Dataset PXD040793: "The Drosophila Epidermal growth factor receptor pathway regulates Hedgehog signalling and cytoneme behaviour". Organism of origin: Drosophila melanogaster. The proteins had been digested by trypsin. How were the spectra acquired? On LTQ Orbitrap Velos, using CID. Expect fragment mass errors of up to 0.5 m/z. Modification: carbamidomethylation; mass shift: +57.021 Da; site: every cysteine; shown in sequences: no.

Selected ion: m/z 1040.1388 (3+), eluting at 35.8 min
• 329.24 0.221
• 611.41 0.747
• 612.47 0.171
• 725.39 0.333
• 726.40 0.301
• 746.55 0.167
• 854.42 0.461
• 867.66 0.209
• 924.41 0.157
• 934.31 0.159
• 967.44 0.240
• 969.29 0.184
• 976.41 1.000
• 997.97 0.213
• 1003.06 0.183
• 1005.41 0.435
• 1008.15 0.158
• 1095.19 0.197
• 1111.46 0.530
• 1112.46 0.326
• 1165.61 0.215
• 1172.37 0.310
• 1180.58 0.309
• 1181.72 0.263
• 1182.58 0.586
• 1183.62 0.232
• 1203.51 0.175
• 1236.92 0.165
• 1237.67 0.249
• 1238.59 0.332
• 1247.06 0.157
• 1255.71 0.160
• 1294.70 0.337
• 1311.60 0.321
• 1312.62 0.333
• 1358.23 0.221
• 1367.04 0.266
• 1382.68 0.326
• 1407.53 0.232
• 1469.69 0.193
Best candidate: unassigned
Observed mass: 3117.395 Da